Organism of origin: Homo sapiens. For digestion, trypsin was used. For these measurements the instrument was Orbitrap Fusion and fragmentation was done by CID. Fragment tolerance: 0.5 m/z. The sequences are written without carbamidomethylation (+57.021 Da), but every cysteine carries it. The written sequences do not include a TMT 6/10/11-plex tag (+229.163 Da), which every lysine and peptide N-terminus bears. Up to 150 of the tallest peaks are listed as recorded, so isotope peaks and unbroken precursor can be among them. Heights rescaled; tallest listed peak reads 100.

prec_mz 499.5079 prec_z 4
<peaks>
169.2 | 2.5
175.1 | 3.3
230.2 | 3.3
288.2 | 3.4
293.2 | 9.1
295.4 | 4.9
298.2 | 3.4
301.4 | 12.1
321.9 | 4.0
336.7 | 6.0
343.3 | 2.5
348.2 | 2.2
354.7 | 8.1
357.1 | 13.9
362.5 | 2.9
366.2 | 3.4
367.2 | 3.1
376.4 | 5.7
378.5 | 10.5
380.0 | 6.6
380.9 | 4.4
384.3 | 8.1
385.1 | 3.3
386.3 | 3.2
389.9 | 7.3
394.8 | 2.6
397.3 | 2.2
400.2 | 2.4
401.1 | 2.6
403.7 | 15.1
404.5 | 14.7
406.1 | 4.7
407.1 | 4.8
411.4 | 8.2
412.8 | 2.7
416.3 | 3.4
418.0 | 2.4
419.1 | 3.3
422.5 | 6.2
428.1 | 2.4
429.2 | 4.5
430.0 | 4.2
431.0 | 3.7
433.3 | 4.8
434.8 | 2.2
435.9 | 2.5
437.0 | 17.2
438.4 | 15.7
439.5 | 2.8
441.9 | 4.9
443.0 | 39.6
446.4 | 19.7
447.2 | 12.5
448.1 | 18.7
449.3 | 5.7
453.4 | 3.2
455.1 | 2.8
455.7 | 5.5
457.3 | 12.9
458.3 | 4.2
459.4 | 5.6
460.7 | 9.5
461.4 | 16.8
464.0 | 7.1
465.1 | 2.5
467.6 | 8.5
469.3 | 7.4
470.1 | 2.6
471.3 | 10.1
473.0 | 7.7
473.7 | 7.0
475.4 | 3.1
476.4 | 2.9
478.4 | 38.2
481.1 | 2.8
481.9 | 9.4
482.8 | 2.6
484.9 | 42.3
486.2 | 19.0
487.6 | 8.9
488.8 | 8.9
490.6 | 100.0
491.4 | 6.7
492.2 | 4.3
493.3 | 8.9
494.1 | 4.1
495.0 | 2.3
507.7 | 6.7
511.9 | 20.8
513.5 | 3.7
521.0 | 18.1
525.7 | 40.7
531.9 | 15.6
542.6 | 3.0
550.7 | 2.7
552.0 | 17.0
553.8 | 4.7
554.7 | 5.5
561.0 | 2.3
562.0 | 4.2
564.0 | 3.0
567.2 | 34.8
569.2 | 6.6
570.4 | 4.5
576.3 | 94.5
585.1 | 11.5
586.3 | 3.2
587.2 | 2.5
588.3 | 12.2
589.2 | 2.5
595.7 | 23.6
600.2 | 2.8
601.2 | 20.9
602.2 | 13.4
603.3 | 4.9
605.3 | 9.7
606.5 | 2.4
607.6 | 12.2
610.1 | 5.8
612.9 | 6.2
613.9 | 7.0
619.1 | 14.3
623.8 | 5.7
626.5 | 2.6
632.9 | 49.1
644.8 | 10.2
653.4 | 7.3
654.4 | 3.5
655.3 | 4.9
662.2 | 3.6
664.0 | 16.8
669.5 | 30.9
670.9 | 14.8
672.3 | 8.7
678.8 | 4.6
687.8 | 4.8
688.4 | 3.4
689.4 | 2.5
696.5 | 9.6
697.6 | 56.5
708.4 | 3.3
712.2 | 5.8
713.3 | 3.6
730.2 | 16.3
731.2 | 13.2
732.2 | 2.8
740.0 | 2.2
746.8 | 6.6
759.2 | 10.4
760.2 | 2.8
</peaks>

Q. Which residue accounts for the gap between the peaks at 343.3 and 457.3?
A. The step is 114.0; asparagine (N) has residue mass 114.0 and matches it.

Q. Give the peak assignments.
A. y1 175.1 | y2 288.2 | b1 343.3 | b5^2 403.7 | y11^3 443.0 | y3 448.1 | b2 457.3 | b2 M+1 458.3 | y8^2 478.4 | b7^2 521.0 | y9^2 or y14^3 552.0 | y4-H2O 567.2 | b9^2 619.1 | y11^2 664.0 | b4 669.5 | y5 672.3 | y6 759.2 | y6 M+1 760.2

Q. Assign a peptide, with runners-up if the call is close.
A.
#1 INPDHSFPVSSHCLR: 99%